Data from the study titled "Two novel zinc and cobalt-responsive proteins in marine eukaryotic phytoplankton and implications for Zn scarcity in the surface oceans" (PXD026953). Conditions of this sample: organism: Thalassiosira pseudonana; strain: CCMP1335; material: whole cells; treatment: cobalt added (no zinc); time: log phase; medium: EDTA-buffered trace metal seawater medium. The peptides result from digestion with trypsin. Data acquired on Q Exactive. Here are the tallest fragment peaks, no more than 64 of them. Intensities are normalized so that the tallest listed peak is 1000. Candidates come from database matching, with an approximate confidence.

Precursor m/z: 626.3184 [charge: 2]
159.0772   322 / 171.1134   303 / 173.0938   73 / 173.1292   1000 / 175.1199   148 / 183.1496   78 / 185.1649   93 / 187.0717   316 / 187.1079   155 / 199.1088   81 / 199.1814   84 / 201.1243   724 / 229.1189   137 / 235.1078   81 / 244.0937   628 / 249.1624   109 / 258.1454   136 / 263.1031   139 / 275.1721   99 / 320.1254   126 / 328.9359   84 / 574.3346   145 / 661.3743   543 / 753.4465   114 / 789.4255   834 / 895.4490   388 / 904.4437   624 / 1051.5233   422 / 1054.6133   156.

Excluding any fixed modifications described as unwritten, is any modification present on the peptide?
Modifications to report: none.

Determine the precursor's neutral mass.
It is 1250.622 Da, since (m/z − 1.00728) × 2 gives that value.

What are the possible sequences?
SLFDGASGGLATR
Conf.: 99%

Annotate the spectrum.
internal-AS (159.0772); internal-GL (171.1134); internal-AT (173.0938); a_2 (173.1292); y_1 (175.1199); b_2 (201.1243); internal-FD-CO (235.1078); internal-DGA (244.0937); internal-FD (263.1031); internal-FDG (320.1254); y_6 (574.3346); y_9 (789.4255); y_11 (1051.5233)

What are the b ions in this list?
b2.

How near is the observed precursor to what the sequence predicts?
A theoretical m/z of 626.3200 puts the error at -2.6 ppm.

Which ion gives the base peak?
Ion: a_2. m/z: 173.1292. Corresponds to the first 2 residues (SL), charge 1+, minus CO.